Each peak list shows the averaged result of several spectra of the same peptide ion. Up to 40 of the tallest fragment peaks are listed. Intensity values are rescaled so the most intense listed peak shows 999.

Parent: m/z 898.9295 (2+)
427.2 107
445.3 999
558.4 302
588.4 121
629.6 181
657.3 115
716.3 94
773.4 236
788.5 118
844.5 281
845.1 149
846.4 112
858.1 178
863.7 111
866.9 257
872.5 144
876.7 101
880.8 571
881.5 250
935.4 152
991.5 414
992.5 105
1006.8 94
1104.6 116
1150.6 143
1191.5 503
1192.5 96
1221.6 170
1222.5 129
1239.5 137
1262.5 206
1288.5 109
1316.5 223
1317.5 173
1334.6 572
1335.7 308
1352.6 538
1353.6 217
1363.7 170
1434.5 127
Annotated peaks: 445.3 is y5, 558.4 is y6, 716.3 is y8, 773.4 is y9, 844.5 is y10, 991.5 is y11, 1104.6 is y12, 1191.5 is y13, 1363.7 is y15, 1239.5 is b13, 1352.6 is b14, 427.2 is y5-H2O, 788.5 is b8-H2O, 935.4 is b9-H2O, 1221.6 is b13-H2O, 1334.6 is b14-H2O, 992.5 is y11 isotope, 1192.5 is y13 isotope, 1335.7 is b14-H2O isotope, 1353.6 is b14 isotope
Leading candidate: M[Oxidation]TNATASIM[Oxidation]AGSALPSGGK, probability 99%
Modifications: oxidation on M1 and oxidation on M9
Explained intensity: 62%
From protein: Transcription initiation factor TFIID subunit 4 (taf4, Q9P7S4)
Residues: 262-280
Protein's organism: Schizosaccharomyces pombe
Order taken from the database: M1-A4, T5-A6, S12-A13, P15-K19

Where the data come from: Derived from Schizosaccharomyces pombe. Which fragmentation method? CID. Fragment masses are of low resolution, good to about 0.5 m/z.